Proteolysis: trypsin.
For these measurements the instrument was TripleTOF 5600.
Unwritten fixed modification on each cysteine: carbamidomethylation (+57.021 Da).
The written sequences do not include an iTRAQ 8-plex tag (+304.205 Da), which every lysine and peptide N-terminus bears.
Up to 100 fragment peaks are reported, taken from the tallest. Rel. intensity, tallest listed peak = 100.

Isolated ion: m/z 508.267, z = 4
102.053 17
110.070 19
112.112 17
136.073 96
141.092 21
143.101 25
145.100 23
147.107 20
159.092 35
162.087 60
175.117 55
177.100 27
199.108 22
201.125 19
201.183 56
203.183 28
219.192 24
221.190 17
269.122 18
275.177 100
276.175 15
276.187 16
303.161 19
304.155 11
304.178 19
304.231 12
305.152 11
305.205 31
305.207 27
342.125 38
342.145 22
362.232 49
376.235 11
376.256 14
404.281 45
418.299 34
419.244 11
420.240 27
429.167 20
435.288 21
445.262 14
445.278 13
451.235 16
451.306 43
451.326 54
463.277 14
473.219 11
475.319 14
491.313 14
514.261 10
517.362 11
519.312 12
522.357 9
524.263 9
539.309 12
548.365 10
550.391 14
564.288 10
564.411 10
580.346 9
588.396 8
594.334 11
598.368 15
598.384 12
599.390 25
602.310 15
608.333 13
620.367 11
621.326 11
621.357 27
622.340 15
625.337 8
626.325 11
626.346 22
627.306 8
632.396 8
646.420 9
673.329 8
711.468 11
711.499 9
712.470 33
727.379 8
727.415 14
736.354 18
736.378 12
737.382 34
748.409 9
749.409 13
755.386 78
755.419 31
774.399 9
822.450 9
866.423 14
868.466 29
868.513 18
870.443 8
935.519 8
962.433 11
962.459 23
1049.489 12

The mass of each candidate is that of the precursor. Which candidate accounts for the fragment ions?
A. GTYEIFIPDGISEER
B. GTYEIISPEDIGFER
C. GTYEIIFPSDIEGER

Answer B: GTYEIISPEDIGFER. The counts of b and y ions that match are 6 for A, 11 for B and 7 for C.

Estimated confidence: 99%
Ion assignments: 175.12: y(1), 304.16: y(2), 451.24: y(3), 621.33: y(5), 736.35: y(6), 962.46: y(8), 1049.49: y(9), 362.23: b(1), 463.28: b(2), 626.35: b(3), 755.39: b(4), 868.47: b(5), 473.22: y(8)-NH3(2+), 445.28: b(2)-H2O, 608.33: b(3)-H2O, 737.38: b(4)-H2O, 435.29: a(2), 342.13: int. PED, 136.07: imm Y